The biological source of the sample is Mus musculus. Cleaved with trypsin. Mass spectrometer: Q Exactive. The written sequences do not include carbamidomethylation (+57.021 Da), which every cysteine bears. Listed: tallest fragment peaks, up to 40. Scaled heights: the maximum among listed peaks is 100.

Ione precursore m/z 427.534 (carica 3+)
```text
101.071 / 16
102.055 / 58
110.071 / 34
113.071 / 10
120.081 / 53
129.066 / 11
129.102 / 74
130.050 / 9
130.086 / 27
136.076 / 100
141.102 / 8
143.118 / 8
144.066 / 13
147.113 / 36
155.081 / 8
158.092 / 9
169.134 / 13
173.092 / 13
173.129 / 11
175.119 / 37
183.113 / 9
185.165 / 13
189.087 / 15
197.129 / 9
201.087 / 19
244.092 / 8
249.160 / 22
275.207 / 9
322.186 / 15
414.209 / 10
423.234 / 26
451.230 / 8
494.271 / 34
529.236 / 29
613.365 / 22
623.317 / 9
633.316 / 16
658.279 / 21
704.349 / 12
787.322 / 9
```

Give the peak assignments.
175.119 y1 +R
322.186 y2 +F
423.234 y3 +T
494.271 y4 +A
623.317 y5 +E
414.209 b4
529.236 b5 +D
658.279 b6 +E
787.322 b7 +E
158.092 y1-NH3
102.055 immonium E
120.081 immonium F

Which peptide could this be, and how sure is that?
GRAEDEEATFR (0.99)

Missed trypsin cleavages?
Missed after R2; count 1.

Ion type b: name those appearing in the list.
b4, b5, b6 and b7.

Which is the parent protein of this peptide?
Small integral membrane protein 24 (Smim24, Q0VG18), residues 59 to 69.